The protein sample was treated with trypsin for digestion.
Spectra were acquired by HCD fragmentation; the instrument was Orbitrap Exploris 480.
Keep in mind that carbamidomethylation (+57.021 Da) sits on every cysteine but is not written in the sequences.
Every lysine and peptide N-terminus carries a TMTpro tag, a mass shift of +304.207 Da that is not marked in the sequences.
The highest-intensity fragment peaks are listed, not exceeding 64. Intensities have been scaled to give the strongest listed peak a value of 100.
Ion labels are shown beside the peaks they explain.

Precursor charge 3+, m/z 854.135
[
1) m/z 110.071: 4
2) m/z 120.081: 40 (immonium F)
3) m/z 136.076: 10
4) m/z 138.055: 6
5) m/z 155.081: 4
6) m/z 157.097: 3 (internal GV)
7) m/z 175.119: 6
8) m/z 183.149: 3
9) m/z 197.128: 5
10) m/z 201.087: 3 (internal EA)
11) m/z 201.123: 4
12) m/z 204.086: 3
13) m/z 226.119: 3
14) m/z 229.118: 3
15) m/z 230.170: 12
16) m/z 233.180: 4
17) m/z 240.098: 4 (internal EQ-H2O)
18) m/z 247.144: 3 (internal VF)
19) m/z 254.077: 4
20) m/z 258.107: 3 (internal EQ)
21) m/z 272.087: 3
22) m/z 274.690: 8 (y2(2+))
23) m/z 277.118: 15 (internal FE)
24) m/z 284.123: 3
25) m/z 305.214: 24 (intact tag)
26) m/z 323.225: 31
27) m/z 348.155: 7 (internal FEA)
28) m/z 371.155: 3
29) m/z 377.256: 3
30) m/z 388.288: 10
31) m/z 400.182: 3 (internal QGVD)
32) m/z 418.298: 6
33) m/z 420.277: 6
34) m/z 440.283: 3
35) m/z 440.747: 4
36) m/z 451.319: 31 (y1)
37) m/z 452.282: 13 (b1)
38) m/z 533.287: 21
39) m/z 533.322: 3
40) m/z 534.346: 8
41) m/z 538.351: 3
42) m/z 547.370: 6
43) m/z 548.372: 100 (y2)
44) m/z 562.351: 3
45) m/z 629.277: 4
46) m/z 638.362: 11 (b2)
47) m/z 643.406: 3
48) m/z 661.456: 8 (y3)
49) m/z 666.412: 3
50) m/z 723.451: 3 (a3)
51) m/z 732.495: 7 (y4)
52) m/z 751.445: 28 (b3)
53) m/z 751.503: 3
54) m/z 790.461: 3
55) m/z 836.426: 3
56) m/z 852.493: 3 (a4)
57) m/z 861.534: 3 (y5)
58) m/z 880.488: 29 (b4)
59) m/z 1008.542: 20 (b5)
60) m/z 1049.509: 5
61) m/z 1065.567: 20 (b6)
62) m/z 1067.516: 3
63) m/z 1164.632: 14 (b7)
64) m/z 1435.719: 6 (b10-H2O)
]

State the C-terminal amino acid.
That is lysine (K).

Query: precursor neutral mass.
2559.383 Da, where the mass equals 3 times (m/z − 1.00728).

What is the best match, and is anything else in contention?
FWLEQGVDSSVFEALPK
Posterior probability: 99%